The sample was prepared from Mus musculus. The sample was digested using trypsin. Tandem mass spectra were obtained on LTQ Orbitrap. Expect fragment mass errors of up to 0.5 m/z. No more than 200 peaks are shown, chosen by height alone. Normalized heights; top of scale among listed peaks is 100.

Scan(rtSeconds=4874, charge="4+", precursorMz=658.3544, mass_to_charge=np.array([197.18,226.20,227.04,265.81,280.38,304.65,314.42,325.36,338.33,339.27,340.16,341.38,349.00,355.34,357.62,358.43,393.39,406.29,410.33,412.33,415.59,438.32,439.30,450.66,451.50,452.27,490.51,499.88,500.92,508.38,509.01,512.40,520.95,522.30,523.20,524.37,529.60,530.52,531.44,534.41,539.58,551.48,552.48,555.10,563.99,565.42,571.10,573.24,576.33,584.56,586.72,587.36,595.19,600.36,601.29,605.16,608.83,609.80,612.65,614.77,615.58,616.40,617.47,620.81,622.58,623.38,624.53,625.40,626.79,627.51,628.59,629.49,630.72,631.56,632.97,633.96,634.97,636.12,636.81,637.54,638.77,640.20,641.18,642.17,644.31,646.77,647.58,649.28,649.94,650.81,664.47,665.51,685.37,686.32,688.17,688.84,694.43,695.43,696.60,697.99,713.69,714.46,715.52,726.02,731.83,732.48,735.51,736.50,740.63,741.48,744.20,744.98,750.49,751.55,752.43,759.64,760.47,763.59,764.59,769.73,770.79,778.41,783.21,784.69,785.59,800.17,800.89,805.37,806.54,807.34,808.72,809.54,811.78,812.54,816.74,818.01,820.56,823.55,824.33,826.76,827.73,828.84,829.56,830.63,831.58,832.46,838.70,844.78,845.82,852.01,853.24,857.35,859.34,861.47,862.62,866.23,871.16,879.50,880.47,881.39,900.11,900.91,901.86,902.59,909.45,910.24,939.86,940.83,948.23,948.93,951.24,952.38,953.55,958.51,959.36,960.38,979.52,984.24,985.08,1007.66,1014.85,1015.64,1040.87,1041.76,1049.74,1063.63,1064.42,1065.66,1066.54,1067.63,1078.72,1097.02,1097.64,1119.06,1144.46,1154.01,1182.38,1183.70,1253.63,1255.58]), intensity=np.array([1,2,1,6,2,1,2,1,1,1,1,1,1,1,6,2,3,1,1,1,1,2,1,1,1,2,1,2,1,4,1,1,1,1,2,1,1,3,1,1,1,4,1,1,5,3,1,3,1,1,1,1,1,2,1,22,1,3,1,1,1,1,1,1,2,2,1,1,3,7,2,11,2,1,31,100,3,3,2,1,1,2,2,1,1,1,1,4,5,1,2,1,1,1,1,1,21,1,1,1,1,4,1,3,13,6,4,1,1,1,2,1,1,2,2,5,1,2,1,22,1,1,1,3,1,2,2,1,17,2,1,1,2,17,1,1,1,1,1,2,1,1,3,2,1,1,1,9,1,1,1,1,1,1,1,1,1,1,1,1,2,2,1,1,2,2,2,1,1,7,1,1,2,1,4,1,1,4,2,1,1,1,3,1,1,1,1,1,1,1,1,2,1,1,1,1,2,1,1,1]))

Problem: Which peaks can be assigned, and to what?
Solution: 265.81 [y4++]; 314.42 [y5++]; 393.39 [y3]; 508.38 [y8++]; 530.52 [y4]; 531.44 [y4 isotope]; 551.48 [b5]; 552.48 [b5 isotope]; 627.51 [y5]; 628.59 [y5 isotope]; 632.97 [y15+++]; 694.43 [y17+++]; 714.46 [y6]; 715.52 [y6 isotope]; 731.83 [y18+++]; 735.51 [b7]; 736.50 [b7 isotope]; 744.20 [b13++]; 759.64 [y12++]; 769.73 [y19+++]; 806.54 [y20-H2O+++ or y20-NH3+++]; 812.54 [y7-NH3 or y20+++]; 829.56 [y7]; 830.63 [y7 isotope]; 844.78 [y21+++]; 959.36 [b16++]; 984.24 [y16++]; 1040.87 [y17++]

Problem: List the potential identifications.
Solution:
1) VPQLLIAPFK(+6.02)EEDEWDSPHIVR(+6.02) (prob. 0.99)

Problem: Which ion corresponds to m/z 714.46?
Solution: The annotation at m/z 714.46 is y6, which stands for the last 6 residues (SPHIVR), charge 1+.

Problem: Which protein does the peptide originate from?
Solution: Prolyl 4-hydroxylase subunit alpha-2 (P4ha2, Q60716), residues 321 to 342.